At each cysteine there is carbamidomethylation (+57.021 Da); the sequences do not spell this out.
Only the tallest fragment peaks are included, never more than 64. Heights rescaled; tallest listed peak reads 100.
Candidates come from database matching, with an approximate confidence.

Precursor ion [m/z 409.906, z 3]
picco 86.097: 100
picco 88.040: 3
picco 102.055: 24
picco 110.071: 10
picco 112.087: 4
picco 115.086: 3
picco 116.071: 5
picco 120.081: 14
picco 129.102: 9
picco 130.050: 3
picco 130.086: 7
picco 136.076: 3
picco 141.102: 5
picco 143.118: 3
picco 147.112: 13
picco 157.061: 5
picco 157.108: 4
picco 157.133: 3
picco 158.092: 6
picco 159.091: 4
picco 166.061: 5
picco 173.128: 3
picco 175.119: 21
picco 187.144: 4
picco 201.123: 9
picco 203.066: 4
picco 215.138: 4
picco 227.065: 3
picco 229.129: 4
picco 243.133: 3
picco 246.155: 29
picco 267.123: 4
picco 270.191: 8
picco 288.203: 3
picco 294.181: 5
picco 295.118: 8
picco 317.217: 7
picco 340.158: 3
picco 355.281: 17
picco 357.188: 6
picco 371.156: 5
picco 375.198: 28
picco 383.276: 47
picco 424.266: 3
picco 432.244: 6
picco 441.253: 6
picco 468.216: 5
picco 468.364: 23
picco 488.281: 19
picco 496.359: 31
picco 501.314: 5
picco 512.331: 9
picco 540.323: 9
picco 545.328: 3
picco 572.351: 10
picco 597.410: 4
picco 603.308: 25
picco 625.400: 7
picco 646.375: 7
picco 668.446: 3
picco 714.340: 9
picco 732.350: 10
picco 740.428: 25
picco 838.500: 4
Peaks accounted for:
mz,ion
86.097,imm L/I
88.040,imm D
102.055,imm E
112.087,imm R-NH3
157.108,y1-H2O
158.092,y1-NH3
175.119,y1
215.138,int IE-CO
229.129,y2-NH3
243.133,int IE
246.155,y2
270.191,b2
355.281,a3
357.188,y3-H2O
375.198,y3
383.276,b3
468.364,a4
488.281,y4
496.359,b4
597.410,a5
603.308,y5
625.400,b5
714.340,y6-H2O
732.350,y6
740.428,b6
Hits:
1. RLLIEDLEAR 99%
Modified residues: none | Formula: C53H94N16O17 | Theoretical neutral mass: 1226.6983 Da | Bond coverage: 8 of 9 | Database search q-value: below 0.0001 | Species: Mus musculus | Neutral mass: 1226.696 Da

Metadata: Sample from Mus musculus. Recorded for this sample: genotype: wild type. Enzyme: trypsin. The mass spectrometer used was Q Exactive Plus, with HCD as the fragmentation method.